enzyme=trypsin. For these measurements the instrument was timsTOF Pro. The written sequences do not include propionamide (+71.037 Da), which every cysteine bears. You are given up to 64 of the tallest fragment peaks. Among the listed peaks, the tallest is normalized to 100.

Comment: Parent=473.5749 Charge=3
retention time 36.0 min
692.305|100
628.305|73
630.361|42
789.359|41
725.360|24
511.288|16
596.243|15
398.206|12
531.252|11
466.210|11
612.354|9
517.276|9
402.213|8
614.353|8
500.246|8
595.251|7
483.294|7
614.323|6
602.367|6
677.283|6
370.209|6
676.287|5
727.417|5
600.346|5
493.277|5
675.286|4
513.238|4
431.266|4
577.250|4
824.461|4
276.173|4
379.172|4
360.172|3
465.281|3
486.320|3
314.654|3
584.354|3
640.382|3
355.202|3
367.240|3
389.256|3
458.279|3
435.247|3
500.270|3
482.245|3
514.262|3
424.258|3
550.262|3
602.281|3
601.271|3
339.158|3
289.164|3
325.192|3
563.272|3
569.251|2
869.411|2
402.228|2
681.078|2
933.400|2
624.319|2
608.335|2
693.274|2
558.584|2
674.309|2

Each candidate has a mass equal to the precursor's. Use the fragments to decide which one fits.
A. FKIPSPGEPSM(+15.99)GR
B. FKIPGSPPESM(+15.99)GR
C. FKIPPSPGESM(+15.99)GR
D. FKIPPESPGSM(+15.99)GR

Candidate B, FKIPGSPPESM(+15.99)GR.

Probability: 0.99
What each peak is: 276.173 [b2], 355.202 [b7-H2O++], 379.172 [y3], 389.256 [b3], 402.213 [y4-CH4SO], 466.210 [y4], 531.252 [y5-CH4SO], 563.272 [y11-H2O++], 595.251 [y5], 602.367 [a6], 612.354 [b6-H2O], 628.305 [y6-CH4SO], 630.361 [b6], 675.286 [y6-NH3], 692.305 [y6], 725.360 [y7-CH4SO], 727.417 [b7], 789.359 [y7], 824.461 [b8], 869.411 [y9-CH4SO], 933.400 [y9]